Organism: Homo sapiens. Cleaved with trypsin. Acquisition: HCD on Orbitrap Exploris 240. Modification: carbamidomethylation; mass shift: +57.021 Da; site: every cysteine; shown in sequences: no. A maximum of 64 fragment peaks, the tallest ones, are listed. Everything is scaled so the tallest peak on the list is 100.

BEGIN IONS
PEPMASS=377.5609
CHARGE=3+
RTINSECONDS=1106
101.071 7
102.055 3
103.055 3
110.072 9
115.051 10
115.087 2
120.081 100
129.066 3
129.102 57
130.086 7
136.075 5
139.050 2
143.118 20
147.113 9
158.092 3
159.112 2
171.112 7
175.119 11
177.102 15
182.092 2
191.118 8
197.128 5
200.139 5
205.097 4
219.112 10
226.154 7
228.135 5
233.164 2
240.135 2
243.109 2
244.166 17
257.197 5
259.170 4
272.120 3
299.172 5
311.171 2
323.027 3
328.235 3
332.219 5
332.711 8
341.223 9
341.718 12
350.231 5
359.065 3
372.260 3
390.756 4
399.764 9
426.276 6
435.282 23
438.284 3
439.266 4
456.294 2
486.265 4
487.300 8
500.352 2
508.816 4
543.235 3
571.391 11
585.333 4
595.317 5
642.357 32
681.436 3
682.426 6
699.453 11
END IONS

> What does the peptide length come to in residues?
Length: 11 residues.

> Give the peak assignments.
147.113 = y1, 244.166 = y2, 372.260 = y3, 500.352 = y4, 571.391 = y5, 699.453 = y6, 350.231 = y6++, 399.764 = y7++, 435.282 = y8++, 508.816 = y9++, 115.051 = b2, 129.102 = y1-H2O, 130.086 = y1-NH3, 226.154 = y2-H2O, 682.426 = y6-NH3, 341.718 = y6-NH3++, 143.118 = internal AV-CO, 171.112 = internal AV, 177.102 = internal GF-CO, 191.118 = internal FA-CO, 200.139 = internal AK, 205.097 = internal GF, 219.112 = internal FA, 228.135 = internal VQ, 257.197 = internal KK, 299.172 = internal AVQ, 328.235 = internal AKK, 456.294 = internal QAKK, 101.071 = immonium Q, 120.081 = immonium F

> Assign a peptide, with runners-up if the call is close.
  GGFAVQAKKPK (very high, 99%)

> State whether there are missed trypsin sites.
Total missed: 1 (after K8).